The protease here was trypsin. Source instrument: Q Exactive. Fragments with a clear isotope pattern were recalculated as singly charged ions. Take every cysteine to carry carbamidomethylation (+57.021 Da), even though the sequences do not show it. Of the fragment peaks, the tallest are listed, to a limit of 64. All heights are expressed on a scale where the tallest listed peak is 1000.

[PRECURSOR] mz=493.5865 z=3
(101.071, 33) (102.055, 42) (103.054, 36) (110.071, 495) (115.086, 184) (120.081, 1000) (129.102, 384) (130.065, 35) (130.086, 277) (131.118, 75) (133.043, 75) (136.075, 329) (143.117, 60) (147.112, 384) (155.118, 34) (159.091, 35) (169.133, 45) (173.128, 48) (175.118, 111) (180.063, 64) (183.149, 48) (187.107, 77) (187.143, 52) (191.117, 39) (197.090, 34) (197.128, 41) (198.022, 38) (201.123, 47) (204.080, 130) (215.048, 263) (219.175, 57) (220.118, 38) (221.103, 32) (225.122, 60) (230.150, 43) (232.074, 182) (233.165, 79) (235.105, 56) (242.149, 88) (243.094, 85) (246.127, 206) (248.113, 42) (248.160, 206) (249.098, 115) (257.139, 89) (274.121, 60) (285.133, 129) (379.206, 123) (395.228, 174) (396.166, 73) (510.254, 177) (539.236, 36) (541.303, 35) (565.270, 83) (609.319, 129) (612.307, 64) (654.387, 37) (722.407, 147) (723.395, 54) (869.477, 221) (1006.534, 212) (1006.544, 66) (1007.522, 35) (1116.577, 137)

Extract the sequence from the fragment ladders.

Neutral mass 1477.738 Da (precursor m/z 493.5865, 3+).

y ladder, starting at 19.018 for water plus a proton, read from the C-terminus:
y1 147.112: +128.094 = K
y2 248.160: +101.048 = T
y3 395.228: +147.068 = F
y4 510.254: +115.026 = D
y5 609.319: +99.065 = V
y6 722.407: +113.088 = L/I
y7 869.477: +147.070 = F
y8 1006.534: +137.057 = H
MH+ exceeds the last y ion by 472.21, corresponding to an open gap

Result: <472.21>HFLVDFTK, incomplete where a mass is shown. Leu and Ile weigh the same, so both are written L.

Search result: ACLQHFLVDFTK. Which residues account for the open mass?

AC(+57.02)LQ weighs 472.210, for the gap of 472.21.
The whole peptide comes to 1477.739 Da, against 1477.738 measured.

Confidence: very strong
Marked peaks: 147.112 -> y1, 248.160 -> y2, 395.228 -> y3, 510.254 -> y4, 609.319 -> y5, 722.407 -> y6, 869.477 -> y7, 1006.534 -> y8, 232.074 -> b2, 129.102 -> y1-H2O, 130.086 -> y1-NH3, 230.150 -> y2-H2O, 1116.577 -> y9-H2O, 204.080 -> a2, 242.149 -> int LQ, 246.127 -> int CL-CO, 257.139 -> int HF-CO, 274.121 -> int CL, 285.133 -> int HF, 379.206 -> int LQH, 539.236 -> int CLQH, 101.071 -> immonium Q, 110.071 -> immonium H, 120.081 -> immonium F, 133.043 -> immonium C(cam)